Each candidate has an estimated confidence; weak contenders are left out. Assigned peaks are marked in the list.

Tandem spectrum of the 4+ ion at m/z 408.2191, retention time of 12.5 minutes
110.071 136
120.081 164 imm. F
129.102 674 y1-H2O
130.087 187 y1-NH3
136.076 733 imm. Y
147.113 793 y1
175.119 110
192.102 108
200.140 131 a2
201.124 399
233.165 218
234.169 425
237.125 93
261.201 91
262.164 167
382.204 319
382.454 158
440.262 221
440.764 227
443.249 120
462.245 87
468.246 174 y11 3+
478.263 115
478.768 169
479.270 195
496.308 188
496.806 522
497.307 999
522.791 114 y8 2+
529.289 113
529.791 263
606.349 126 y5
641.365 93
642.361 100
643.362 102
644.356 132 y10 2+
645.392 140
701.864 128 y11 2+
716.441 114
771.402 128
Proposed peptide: NLDDKFYKETTKK
Confidence: 0.90
Calculated monoisotopic mass: 1628.8410 Da; Error: +3.9 ppm; Matched intensity: 35%; Bond coverage: 5 of 12; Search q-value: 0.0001; From protein: Glutamate-1-semialdehyde 2,1-aminomutase (hemL, Q6M0P5); Position in protein: 317-329; Observed mass: 1628.847 Da; Residues the ladder does not order: N1-L2, D4-K5, F6-K8, E9-K12

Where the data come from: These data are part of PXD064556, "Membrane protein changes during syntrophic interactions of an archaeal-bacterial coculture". The study's record names Nitratidesulfovibrio vulgaris str. Hildenborough and Methanococcus maripaludis S2. Digestion protease: trypsin. The peptide ions were fragmented by HCD; the mass spectrometer was Orbitrap Exploris 480.